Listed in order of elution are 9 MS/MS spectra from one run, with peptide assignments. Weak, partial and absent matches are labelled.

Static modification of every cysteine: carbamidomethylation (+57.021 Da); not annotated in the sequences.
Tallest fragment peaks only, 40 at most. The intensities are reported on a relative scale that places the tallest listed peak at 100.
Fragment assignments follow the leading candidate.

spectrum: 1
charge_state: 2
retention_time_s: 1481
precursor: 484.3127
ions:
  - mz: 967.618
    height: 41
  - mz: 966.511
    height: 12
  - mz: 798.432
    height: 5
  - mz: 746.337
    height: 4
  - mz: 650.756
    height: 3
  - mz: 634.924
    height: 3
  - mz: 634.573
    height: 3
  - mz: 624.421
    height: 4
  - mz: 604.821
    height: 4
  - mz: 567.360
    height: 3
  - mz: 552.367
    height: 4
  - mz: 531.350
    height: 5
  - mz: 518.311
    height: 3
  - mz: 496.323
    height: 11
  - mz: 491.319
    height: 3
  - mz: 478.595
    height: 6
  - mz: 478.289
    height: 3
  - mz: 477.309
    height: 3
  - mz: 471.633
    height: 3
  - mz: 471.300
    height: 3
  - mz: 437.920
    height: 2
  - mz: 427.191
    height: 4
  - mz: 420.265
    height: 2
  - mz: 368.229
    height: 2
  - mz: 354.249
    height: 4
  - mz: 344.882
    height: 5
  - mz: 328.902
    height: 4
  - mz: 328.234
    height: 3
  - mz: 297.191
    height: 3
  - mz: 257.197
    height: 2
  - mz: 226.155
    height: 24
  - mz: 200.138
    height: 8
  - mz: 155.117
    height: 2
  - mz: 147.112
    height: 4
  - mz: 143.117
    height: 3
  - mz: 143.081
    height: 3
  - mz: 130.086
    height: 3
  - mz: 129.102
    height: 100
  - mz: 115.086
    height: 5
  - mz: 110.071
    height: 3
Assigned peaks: no assignments
Proposed sequence: no reliable match

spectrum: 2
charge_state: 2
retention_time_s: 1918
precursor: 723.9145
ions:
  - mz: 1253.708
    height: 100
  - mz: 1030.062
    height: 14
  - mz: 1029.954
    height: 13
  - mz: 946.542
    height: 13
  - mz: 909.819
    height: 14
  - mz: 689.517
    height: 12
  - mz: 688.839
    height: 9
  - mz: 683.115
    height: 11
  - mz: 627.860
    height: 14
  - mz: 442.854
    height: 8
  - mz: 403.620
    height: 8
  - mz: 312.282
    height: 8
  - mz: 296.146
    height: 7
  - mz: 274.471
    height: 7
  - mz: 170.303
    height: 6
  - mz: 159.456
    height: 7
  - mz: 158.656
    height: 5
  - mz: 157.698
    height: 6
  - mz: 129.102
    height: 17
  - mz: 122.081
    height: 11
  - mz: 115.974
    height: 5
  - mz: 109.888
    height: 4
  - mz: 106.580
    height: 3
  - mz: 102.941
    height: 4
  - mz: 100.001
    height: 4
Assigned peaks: no assignments
Proposed sequence: unassigned

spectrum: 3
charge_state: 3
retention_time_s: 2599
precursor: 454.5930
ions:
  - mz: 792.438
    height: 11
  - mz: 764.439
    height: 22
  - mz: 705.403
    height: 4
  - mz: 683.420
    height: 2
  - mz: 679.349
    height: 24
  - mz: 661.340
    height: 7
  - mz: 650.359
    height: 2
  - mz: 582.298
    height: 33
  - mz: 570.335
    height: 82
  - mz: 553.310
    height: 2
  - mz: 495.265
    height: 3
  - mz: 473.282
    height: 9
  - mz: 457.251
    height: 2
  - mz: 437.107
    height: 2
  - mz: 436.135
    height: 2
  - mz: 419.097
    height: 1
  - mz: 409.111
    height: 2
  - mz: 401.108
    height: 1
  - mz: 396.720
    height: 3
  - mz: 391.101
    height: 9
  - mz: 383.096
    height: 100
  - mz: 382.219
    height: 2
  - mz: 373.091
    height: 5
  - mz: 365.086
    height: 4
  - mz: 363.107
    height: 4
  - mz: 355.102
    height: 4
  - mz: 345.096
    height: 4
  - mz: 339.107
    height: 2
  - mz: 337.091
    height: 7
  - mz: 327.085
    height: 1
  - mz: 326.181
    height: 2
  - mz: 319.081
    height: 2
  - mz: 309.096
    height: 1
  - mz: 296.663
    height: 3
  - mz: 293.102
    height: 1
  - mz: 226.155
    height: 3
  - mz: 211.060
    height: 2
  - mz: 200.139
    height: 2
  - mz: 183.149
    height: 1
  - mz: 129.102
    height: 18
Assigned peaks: 473.282 is y5, 570.335 is y6, 683.420 is y7, 582.298 is b6, 679.349 is b7, 792.438 is b8, 396.720 is b8++, 553.310 is y6-NH3, 661.340 is b7-H2O, 764.439 is a8, 382.219 is PGAR internal, 495.265 is PRSPG internal
Proposed sequence: SPRSPGPLPGARGL, probability 90%

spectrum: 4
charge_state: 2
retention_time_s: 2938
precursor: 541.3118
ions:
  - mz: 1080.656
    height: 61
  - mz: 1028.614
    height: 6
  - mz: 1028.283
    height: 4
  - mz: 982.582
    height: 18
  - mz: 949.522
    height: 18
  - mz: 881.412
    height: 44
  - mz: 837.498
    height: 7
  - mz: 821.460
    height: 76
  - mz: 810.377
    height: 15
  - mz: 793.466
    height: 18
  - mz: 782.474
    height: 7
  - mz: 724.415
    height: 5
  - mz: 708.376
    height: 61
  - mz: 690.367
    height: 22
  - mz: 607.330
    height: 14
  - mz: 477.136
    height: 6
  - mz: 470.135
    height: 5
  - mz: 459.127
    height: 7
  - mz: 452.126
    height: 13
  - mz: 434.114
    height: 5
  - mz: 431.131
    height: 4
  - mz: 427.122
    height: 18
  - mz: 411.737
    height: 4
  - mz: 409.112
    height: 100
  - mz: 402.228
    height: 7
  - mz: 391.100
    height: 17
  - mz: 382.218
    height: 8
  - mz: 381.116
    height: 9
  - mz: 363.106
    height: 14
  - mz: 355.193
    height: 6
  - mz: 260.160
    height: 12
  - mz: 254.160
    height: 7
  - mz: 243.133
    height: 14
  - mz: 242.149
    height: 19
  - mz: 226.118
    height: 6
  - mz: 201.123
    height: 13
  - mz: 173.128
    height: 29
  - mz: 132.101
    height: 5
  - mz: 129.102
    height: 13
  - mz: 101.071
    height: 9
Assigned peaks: no assignments
Proposed sequence: unassigned

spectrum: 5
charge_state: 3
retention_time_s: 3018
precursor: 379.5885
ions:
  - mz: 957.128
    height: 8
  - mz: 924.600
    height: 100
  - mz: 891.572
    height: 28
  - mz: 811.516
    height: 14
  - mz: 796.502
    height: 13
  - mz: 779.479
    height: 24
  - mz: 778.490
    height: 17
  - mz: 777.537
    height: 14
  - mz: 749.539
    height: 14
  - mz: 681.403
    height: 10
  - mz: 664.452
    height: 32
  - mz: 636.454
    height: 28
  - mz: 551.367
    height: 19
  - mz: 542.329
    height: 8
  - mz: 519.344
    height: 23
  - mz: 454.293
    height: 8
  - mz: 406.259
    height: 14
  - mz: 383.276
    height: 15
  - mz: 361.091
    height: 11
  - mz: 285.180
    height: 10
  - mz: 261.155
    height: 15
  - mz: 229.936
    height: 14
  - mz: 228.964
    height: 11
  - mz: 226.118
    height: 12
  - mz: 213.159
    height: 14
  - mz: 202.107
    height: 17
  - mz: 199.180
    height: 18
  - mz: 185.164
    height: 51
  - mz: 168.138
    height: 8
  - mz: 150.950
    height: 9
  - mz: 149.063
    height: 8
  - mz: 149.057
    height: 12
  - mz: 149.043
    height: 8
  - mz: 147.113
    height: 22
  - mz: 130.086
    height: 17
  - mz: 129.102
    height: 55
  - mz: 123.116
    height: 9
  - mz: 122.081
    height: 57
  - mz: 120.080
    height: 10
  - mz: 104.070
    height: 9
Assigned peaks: no assignments
Proposed sequence: no confident match

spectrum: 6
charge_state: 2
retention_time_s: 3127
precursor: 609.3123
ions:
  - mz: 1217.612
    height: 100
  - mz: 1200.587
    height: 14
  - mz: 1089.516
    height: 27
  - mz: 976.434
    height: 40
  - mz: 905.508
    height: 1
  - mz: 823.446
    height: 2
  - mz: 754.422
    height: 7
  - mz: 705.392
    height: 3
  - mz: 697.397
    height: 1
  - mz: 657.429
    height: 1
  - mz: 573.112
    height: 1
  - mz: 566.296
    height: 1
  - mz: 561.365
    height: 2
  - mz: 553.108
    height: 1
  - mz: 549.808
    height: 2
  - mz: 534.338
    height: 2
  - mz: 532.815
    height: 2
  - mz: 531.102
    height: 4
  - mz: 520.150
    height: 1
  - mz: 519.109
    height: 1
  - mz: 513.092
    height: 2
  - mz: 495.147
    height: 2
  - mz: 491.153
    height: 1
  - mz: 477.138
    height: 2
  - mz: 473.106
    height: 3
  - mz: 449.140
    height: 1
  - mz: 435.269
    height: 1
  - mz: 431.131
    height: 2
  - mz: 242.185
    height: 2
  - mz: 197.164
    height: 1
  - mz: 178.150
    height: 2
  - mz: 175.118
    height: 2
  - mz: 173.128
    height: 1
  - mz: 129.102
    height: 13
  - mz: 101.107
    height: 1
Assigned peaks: no assignments
Proposed sequence: no reliable match

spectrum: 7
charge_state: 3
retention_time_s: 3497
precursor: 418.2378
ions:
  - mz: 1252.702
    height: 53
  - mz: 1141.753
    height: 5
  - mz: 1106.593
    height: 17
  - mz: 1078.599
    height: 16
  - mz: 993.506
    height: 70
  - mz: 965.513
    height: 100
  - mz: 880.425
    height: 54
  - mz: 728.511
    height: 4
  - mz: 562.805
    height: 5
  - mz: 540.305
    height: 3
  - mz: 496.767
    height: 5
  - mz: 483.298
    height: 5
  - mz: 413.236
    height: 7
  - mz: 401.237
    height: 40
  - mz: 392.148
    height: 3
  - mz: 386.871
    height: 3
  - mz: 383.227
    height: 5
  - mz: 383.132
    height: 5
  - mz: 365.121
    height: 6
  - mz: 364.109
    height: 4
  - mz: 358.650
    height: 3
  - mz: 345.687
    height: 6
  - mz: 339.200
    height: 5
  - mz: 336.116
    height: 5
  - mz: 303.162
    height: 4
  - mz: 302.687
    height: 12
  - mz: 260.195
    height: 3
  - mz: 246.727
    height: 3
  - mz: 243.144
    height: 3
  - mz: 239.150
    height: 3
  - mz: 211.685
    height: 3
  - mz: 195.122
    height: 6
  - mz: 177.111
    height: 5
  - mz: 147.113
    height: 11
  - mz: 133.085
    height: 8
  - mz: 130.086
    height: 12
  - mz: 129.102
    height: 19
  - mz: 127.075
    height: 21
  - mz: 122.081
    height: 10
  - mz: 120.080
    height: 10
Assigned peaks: no assignments
Proposed sequence: unassigned

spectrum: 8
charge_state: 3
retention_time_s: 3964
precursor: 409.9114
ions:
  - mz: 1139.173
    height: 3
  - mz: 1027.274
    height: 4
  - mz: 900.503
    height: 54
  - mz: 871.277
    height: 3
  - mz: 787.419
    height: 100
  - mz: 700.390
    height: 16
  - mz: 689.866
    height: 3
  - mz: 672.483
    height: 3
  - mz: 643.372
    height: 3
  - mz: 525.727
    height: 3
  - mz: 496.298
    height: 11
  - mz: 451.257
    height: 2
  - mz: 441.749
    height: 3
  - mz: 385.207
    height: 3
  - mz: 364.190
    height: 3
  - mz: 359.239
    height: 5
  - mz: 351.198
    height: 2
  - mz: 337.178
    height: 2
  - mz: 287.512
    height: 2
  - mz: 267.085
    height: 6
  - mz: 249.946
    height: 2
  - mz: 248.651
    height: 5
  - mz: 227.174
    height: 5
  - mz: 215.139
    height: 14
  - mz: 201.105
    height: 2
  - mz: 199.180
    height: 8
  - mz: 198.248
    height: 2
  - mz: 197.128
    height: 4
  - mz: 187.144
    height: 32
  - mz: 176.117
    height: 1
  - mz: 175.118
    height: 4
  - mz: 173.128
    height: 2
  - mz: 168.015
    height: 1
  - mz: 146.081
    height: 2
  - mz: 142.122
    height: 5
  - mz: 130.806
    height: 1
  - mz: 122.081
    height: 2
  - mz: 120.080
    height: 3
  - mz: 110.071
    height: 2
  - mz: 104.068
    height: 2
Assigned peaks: no assignments
Proposed sequence: none found

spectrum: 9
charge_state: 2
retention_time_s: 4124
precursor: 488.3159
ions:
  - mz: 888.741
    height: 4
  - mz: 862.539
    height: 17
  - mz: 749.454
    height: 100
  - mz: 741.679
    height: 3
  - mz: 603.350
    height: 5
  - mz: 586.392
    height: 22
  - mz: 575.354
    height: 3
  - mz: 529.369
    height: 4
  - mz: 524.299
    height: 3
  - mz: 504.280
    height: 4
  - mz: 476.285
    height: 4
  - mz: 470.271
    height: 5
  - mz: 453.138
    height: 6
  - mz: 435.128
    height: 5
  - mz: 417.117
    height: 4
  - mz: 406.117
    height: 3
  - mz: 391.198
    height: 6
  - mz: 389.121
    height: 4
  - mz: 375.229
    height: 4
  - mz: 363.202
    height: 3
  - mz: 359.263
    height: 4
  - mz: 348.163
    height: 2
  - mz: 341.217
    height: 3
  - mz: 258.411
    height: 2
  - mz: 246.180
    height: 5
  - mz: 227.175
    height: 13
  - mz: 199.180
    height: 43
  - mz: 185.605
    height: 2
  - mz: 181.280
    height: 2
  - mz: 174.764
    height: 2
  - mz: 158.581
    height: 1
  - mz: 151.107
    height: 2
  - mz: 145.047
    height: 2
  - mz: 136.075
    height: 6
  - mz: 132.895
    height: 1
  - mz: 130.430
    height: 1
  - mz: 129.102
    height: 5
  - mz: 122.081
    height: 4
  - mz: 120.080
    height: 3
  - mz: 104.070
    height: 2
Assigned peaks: 246.180 is y2, 359.263 is y3, 529.369 is y5, 586.392 is y6, 749.454 is y7, 375.229 is y7++, 862.539 is y8, 227.175 is b2, 504.280 is b5, 129.102 is y1-H2O, 199.180 is a2, 476.285 is a5, 341.217 is GGLL internal, 391.198 is LYGG internal, 136.075 is imm(Y)
Proposed sequence: LLYGGLLVK, probability 99%

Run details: Source species: Homo sapiens. Detergent lysis, W6/32 anti-HLA class I immunoprecipitation, acid elution, reversed-phase prefractionation pooled into two fractions (odd/even), nano-UPLC-MS/MS on Orbitrap Fusion Lumos, unspecific cleavage, label-free. Digestion protocol: none (no protease). MS/MS acquired on Orbitrap Fusion Lumos.